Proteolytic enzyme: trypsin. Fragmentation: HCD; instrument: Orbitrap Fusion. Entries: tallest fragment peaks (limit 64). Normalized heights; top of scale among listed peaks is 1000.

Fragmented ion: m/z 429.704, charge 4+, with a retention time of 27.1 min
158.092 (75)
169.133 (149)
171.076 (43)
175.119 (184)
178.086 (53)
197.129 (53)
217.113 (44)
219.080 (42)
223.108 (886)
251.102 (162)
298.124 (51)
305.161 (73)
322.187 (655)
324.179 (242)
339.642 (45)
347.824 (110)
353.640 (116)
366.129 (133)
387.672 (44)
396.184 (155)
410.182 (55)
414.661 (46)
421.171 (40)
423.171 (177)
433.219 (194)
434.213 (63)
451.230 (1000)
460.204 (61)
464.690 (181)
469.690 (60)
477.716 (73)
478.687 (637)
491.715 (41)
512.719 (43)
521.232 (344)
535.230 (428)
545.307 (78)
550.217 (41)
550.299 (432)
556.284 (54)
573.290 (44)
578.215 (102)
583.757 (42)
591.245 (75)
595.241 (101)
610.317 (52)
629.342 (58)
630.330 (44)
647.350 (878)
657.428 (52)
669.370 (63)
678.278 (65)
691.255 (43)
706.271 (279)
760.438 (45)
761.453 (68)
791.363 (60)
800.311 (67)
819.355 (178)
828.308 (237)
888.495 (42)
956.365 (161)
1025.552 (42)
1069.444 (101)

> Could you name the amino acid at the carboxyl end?
R (arginine).

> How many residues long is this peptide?
Length: 14 residues.

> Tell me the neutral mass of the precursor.
By the relation M = (m/z − 1.00728) × 4, M is 1714.787 Da.

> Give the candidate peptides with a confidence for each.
{"SYDMGHHQLPVEFR": "confident, 99%"}

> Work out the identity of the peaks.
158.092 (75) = y1-NH3
169.133 (149) = internal PV-CO
171.076 (43) = none
175.119 (184) = y1
178.086 (53) = none
197.129 (53) = internal PV
217.113 (44) = y3-H2O++
219.080 (42) = none
223.108 (886) = a2
251.102 (162) = b2
298.124 (51) = none
305.161 (73) = y2-NH3
322.187 (655) = y2
324.179 (242) = y5++
339.642 (45) = none
347.824 (110) = none
353.640 (116) = none
366.129 (133) = b3
387.672 (44) = none
396.184 (155) = none
410.182 (55) = none
414.661 (46) = b7++
421.171 (40) = none
423.171 (177) = none
433.219 (194) = y3-H2O
434.213 (63) = none
451.230 (1000) = y3
460.204 (61) = internal GHHQ
464.690 (181) = none
469.690 (60) = none
477.716 (73) = none
478.687 (637) = b8++
491.715 (41) = none
512.719 (43) = none
521.232 (344) = none
535.230 (428) = b9++
545.307 (78) = none
550.217 (41) = none
550.299 (432) = y4
556.284 (54) = none
573.290 (44) = y9-NH3++
578.215 (102) = none
583.757 (42) = b10++
591.245 (75) = none
595.241 (101) = none
610.317 (52) = y10++
629.342 (58) = y5-H2O
630.330 (44) = y5-NH3
647.350 (878) = y5
657.428 (52) = none
669.370 (63) = none
678.278 (65) = none
691.255 (43) = b6
706.271 (279) = none
760.438 (45) = y6
761.453 (68) = none
791.363 (60) = none
800.311 (67) = a7
819.355 (178) = none
828.308 (237) = b7
888.495 (42) = y7
956.365 (161) = b8
1025.552 (42) = y8
1069.444 (101) = b9

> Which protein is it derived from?
Acyl-homoserine lactone acylase QuiP (quiP, A0A0D8FX35), residues 165 to 178.